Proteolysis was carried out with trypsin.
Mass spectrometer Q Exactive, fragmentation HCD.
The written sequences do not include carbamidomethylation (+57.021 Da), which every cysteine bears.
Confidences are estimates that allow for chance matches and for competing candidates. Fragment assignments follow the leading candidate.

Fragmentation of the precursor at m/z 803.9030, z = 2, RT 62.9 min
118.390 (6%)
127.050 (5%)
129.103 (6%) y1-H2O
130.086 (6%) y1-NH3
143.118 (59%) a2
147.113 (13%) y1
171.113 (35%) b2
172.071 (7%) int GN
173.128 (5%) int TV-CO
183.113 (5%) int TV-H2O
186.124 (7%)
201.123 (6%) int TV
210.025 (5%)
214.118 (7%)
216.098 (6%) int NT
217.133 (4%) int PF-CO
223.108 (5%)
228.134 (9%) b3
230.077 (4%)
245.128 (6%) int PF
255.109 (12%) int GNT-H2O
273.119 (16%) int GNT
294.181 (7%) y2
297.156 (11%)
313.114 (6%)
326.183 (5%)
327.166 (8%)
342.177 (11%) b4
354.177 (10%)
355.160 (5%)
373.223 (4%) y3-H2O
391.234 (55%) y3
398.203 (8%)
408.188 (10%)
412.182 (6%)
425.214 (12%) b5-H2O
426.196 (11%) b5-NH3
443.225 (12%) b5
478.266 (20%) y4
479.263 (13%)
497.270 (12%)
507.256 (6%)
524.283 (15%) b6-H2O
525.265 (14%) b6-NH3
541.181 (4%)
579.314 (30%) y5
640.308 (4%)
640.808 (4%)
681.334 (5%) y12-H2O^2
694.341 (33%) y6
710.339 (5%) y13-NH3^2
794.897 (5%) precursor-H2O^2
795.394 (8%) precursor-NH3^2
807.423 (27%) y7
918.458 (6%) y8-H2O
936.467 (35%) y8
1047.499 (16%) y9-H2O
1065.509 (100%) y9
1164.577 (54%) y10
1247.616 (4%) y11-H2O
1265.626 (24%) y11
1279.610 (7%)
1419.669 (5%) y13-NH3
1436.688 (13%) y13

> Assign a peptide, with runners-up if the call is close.
GLGNTVEEIDTSPFK [99%]

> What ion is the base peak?
That's y9 at m/z 1065.509, in other words the last 9 residues (EEIDTSPFK), charge 1+.

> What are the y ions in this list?
y1, y2, y3, y4, y5, y6, y7, y8, y9, y10, y11 and y13.